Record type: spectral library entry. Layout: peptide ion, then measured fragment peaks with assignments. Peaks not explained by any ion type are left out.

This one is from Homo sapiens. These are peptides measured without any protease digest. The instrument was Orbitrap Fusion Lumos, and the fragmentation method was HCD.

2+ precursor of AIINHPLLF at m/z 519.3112
- [110.071]=7 imm. H
- [120.081]=38 imm. F
- [157.134]=100 a2
- [166.086]=49 y1
- [185.128]=28 b2
- [279.170]=15 y2
- [324.228]=8 PLL internal
- [348.203]=3 HPL internal
- [365.193]=31 INH internal
- [462.246]=6 INHP internal
- [489.307]=20 y4
- [521.319]=10 a5
- [549.314]=20 b5
- [626.365]=8 y5
- [646.366]=7 b6
- [731.456]=10 a7
- [740.409]=18 y6
- [742.419]=4 b7-NH3
- [759.451]=46 b7
- [844.541]=13 a8
- [853.493]=53 y7
- [872.535]=27 b8
How sure: near certain

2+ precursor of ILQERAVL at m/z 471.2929
- [132.102]=7 y1
- [199.181]=39 a2
- [227.175]=12 b2
- [349.203]=6 y6-H2O(2+)
- [356.211]=3 b6(2+)
- [458.309]=5 y4
- [485.246]=3 QERA internal
- [587.352]=18 y5
- [640.379]=3 b5
- [683.421]=3 a6
- [697.399]=11 y6-H2O
- [698.386]=12 y6-NH3
- [711.415]=12 b6
- [715.410]=100 y6
- [782.489]=4 a7
- [810.483]=8 b7
- [828.494]=41 y7
How sure: near certain

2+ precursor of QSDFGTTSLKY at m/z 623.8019
- [120.081]=95 imm. F
- [136.076]=100 imm. Y
- [182.081]=73 y1
- [199.071]=17 b2-NH3
- [310.176]=66 y2
- [510.292]=19 y4
- [518.188]=19 b5-NH3
- [611.338]=24 y5
- [614.798]=79 precursor-H2O(2+)
- [712.389]=18 y6
- [769.411]=76 y7
- [806.332]=34 b8-H2O
- [916.478]=21 y8
- [919.413]=30 b9-H2O
- [1031.508]=36 y9
- [1118.539]=22 y10
How sure: near certain